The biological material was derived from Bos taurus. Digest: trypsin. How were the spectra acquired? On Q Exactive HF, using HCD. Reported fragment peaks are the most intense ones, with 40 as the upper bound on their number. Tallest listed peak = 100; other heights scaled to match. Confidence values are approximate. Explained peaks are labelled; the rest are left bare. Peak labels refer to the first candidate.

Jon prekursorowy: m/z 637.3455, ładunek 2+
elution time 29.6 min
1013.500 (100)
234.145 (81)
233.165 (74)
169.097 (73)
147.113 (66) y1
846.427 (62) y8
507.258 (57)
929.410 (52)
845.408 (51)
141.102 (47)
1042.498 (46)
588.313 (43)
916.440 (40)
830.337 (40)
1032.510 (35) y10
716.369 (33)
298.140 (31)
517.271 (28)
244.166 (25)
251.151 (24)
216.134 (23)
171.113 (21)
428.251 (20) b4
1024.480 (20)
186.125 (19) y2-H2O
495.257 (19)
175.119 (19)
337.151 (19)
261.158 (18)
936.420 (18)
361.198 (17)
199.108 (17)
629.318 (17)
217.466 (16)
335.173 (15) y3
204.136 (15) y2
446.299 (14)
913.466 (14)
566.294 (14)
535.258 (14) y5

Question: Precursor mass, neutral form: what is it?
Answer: 1272.676 Da, where the mass equals 2 times (m/z − 1.00728).

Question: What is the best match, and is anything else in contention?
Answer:
* KIADPTLAEMGK (confidence 0.99)

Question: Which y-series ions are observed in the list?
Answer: y1, y2, y3, y5, y8 and y10.

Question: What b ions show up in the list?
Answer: b4.

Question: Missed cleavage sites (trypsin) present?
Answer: Cleavage was missed after K1, for a total of 1.

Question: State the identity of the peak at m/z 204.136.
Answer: The ion observed at m/z 204.136 is y2. It represents the last 2 residues (GK), charge 1+.